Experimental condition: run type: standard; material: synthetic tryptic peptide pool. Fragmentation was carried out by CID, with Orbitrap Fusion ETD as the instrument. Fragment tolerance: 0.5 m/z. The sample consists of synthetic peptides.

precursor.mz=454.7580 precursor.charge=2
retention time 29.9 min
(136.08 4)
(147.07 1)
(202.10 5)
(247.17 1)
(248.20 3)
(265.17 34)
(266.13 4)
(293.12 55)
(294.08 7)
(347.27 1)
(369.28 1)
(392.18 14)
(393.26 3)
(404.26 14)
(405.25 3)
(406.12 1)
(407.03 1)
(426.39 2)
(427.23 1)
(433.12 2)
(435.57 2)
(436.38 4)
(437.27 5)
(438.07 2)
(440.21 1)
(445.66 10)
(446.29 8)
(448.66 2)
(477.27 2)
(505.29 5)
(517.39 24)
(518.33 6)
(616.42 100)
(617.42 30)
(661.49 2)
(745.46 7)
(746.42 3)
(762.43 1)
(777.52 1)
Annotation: y2+ = 248.20 | y3+ = 347.27 | y4+ = 404.26 | y5+ = 517.39 | y6+ = 616.42 | y7+ = 745.46 | b2+ = 293.12 | b3+ = 392.18 | b4+ = 505.29 | b7+ = 762.43 | a2+ = 265.17 | p-H2O++ = 445.66 | b3+ isotope = 393.26 | y4+ isotope = 405.25 | y5+ isotope = 518.33 | y6+ isotope = 617.42 | y7+ isotope = 746.42
Peptide call: YEVLGVTK
Probability correct: 99%
Formula: C42H69N9O13
Monoisotopic mass: 907.5015 Da
Mass error: -0.0 ppm
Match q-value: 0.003
Neutral mass: 907.501 Da
Cleavage: one end was not made by the enzyme
Order not shown by the fragments: none